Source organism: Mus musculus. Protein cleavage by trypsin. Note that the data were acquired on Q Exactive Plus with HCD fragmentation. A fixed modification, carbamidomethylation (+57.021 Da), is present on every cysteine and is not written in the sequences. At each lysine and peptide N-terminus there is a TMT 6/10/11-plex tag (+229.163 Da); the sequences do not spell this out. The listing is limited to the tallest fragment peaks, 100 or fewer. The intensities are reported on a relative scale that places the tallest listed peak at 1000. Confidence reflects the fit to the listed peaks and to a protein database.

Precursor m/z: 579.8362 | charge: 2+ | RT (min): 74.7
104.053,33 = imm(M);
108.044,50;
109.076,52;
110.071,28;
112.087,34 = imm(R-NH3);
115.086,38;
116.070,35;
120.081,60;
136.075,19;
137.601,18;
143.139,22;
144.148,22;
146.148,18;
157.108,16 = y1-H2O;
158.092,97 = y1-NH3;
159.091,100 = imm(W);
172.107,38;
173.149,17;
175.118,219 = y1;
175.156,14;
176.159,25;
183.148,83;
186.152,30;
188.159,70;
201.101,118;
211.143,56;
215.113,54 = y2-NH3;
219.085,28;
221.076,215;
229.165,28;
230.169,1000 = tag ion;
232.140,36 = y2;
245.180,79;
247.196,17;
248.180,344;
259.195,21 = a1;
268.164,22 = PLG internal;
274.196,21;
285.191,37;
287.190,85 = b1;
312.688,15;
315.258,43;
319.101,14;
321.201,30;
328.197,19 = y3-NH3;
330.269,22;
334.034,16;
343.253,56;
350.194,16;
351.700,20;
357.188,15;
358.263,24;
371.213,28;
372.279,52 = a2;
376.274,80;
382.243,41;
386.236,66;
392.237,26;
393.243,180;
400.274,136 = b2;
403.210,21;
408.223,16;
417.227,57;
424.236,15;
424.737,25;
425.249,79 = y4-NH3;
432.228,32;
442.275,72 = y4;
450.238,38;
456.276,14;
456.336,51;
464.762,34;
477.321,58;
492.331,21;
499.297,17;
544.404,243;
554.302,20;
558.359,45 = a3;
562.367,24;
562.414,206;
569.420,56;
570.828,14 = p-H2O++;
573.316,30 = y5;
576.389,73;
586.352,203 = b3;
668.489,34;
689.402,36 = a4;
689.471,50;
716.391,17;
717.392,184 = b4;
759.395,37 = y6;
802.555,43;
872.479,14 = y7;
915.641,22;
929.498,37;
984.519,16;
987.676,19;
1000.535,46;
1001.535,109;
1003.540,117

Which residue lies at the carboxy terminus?
It is arginine (R).

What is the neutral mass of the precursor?
(m/z − 1.00728) × 2 = 1157.658 Da.

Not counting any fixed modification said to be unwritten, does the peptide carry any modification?
Nope.

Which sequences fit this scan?
#1 GLWMPLGR	99%

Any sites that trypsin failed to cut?
None were missed.

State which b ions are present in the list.
b1, b2, b3 and b4.

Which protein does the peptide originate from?
Retinitis pigmentosa 9 protein homolog (rp9, P97762), residues 83 to 90.